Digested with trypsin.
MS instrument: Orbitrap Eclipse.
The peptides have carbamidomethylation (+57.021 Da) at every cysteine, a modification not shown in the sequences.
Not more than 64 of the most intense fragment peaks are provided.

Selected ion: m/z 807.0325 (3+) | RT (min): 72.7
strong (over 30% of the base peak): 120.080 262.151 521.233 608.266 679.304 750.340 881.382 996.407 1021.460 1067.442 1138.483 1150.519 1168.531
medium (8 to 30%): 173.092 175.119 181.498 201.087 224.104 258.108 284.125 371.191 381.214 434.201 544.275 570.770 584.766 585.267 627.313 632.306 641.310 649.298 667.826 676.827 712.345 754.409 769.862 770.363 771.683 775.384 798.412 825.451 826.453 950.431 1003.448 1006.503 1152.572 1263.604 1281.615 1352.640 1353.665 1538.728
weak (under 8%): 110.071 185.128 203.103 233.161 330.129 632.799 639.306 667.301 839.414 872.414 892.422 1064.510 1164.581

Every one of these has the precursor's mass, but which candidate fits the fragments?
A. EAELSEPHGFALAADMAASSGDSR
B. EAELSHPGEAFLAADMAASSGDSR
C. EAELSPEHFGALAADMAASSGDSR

Best fit: B

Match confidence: very strong, 99%
Annotation: y1 175.119, y2 262.151, y4 434.201, y5 521.233, y6 608.266, y7 679.304, y8 750.340, y9 881.382, y10 996.407, y11 1067.442, y12 1138.483, b2 201.087, b3 330.129, b6 667.301, b9 950.431, b10 1021.460, b11 1168.531, b11 2+ 584.766, b12 1281.615, b12 2+ 641.310, b13 1352.640, b13 2+ 676.827, b14 2+ 712.345, b15 1538.728, b15 2+ 769.862, b6-H2O 649.298, b10-H2O 1003.448, b11-H2O 1150.519, b12-H2O 1263.604, b12-H2O 2+ 632.306, b13-H2O 2+ 667.826, a2 173.092, int LA 185.128, int GEA 258.108, int PGE 284.125, int LAAD 371.191, immonium H 110.071, immonium F 120.080, b15 2+ M+1 770.363